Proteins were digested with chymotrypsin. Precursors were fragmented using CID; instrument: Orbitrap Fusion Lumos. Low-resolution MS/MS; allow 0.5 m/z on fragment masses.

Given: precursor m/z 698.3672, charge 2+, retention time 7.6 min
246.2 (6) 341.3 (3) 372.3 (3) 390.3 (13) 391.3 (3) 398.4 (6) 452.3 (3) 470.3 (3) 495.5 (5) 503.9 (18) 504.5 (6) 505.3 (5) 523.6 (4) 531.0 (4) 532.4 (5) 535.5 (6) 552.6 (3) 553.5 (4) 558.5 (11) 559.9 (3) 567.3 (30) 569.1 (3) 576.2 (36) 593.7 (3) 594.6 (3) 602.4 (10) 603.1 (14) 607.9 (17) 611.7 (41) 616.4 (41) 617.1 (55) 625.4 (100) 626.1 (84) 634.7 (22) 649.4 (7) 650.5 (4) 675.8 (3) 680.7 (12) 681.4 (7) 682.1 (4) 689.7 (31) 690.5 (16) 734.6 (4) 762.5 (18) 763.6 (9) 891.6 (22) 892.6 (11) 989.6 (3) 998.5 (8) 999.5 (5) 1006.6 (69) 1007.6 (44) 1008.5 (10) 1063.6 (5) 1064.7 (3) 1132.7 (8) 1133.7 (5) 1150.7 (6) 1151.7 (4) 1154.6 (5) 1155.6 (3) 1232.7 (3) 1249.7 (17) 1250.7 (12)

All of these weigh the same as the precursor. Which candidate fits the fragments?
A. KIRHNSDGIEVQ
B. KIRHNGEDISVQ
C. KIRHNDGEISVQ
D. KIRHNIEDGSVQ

D fits best.

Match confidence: confident
Annotation: b11++ or y11-H2O++ at 625.4, b8+ at 1006.6, b8+ iso1 at 1007.6, b10++ at 576.2, precursor-H2O++ at 689.7, y11++ at 634.7, b7+ at 891.6, b8++ at 503.9, b6+ at 762.5, b11+ at 1249.7, y4+ at 390.3, b7+ iso1 at 892.6, b6+ iso1 at 763.6, y9+ at 998.5, b10-H2O+ at 1132.7, b5+ at 649.4, y2+ at 246.2, b3+ at 398.4, b4+ at 535.5, b10+ at 1150.7, y5+ at 505.3, y9+ iso1 at 999.5, y10+ at 1154.6, b9+ at 1063.6, a6+ at 734.6, b10+ iso1 at 1151.7, b5+ iso1 at 650.5, y10+ iso1 at 1155.6, b11-NH3+ at 1232.7, b8-NH3+ at 989.6, y4-H2O+ at 372.3, y4+ iso1 at 391.3, b9+ iso1 at 1064.7